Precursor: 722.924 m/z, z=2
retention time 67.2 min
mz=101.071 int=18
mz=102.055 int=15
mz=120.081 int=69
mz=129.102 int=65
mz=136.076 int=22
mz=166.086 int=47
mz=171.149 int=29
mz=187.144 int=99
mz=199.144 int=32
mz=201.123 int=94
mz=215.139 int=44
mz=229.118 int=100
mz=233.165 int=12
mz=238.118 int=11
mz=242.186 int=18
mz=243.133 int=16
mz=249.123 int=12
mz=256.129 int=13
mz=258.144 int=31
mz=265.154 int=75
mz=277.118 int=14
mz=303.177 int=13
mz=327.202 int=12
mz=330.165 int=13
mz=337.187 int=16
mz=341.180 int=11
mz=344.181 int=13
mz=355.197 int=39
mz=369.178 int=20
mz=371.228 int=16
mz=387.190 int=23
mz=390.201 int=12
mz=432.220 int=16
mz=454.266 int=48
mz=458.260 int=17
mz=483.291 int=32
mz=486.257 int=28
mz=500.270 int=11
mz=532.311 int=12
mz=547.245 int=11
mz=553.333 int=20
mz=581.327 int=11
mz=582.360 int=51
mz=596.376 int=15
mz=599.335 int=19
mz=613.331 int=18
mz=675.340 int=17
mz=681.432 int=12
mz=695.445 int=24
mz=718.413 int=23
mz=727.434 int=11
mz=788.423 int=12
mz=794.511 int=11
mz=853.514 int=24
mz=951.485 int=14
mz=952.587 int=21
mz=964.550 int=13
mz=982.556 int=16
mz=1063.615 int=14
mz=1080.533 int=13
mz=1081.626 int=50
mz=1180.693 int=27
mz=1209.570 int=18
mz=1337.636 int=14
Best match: VETGVLKPGTVVVF, probability 99%
Modifications: none; Chemical formula: C68H113N15O19; Calculated monoisotopic mass: 1443.8337 Da; Bond coverage: 10 of 13; Source protein: Elongation factor 1-alpha 1 (eEF1alpha1, P08736)
Fragment assignments: 102.055 [imm E], 120.081 [imm F], 166.086 [y1], 201.123 [a2], 229.118 [b2], 238.118 [int. PGT-H2O], 256.129 [int. PGT], 258.144 [int. TGV], 265.154 [y2], 330.165 [b3], 355.197 [int. PGTV], 369.178 [b4-H2O], 371.228 [int. TGVL], 387.190 [b4], 454.266 [int. PGTVV], 458.260 [a5], 486.257 [b5], 532.311 [b11-H2O 2+], 553.333 [int. PGTVVV], 581.327 [b6-H2O], 599.335 [b6], 718.413 [y7], 727.434 [b7], 964.550 [b10-H2O], 982.556 [b10], 1063.615 [b11-H2O], 1081.626 [b11], 1180.693 [b12]

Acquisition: Derived from Drosophila melanogaster. The digestion used trypsin. Setup: Q Exactive, HCD.